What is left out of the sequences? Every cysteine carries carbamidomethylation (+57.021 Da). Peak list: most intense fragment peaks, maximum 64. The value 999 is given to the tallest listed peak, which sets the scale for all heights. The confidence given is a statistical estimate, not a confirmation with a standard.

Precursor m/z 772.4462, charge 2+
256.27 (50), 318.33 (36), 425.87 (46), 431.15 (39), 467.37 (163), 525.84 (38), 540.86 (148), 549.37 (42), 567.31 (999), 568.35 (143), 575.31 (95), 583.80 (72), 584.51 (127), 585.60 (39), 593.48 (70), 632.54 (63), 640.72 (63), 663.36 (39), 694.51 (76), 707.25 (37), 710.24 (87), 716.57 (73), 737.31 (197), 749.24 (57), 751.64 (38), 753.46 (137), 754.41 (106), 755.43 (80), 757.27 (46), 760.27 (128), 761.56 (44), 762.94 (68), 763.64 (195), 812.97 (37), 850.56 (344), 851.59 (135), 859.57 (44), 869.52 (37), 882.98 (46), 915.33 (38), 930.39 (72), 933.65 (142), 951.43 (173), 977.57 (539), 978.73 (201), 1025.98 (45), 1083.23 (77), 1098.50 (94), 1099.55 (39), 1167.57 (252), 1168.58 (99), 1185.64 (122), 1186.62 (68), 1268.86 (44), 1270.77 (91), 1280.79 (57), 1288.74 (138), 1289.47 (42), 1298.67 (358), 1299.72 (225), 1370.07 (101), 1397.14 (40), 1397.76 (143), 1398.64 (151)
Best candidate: (fo)-ARPVDGLLTFSIVK [85%]
Formula: C71H118N18O20; Calculated mass: 1542.8770 Da; Precursor mass error: +0.6 ppm; Share of listed intensity explained: 65%; Cleavages seen: 9 of 13; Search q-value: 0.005; Measured neutral mass: 1542.878 Da; Residues the ladder does not order: A1-R2, P3-D5, G6-L7
Ions assigned: b2+ (256.27), b5-H2O+ (549.37), b5+ (567.31), b5+ isotope (568.35), y5-H2O+ (575.31), y6+ (694.51), b7+ (737.31), precursor-H2O++ (763.64), b8+ (850.56), b8+ isotope (851.59), b9+ (951.43), y9+ (977.57), y9+ isotope (978.73), b10+ (1098.50), b10+ isotope (1099.55), b11-H2O+ (1167.57), b11+ (1185.64), b11+ isotope (1186.62), y12-H2O+ or a12+ (1270.77), b12-H2O+ (1280.79), y12+ (1288.74), b12+ (1298.67), b12+ isotope (1299.72), b13+ (1397.76), b13+ isotope (1398.64)

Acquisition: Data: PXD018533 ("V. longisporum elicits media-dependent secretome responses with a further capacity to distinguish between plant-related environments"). Source organism: Verticillium longisporum. Recorded for this sample: strain: Vl43; material: culture supernatant (exoproteome); medium: simulated xylem medium; time: 4 days in test medium after 4 days pre-culture. Peptides were generated by digestion with trypsin. Setup: LTQ Orbitrap Velos, CID. Fragment tolerance: 0.5 m/z.